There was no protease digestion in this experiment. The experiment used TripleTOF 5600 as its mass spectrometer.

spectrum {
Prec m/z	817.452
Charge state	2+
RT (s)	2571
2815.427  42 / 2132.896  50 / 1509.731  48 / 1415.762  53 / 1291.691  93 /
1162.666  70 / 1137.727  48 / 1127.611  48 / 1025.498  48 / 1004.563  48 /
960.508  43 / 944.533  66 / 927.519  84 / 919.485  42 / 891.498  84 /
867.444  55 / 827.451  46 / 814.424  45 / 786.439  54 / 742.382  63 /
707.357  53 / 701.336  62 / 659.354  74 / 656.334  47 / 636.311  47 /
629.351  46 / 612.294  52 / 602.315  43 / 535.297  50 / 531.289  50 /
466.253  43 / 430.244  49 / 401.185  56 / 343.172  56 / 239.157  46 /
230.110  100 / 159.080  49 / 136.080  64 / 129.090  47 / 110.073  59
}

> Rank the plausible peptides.
TGALESAIAIATGKMLS
Est. probability: 0.99

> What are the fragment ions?
  159.080 b2
  230.110 b3
  430.244 int GKML
  535.297 y5
  612.294 b7-H2O
  707.357 y7
  786.439 a9
  814.424 b9
  891.498 y9
  927.519 b10
  1004.563 y10
  1162.666 y12
  1291.691 y13
  1415.762 b15

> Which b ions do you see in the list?
b2, b3, b9, b10 and b15.

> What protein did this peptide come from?
Pro-cathepsin H (CTSH, P09668), residues 147 to 163.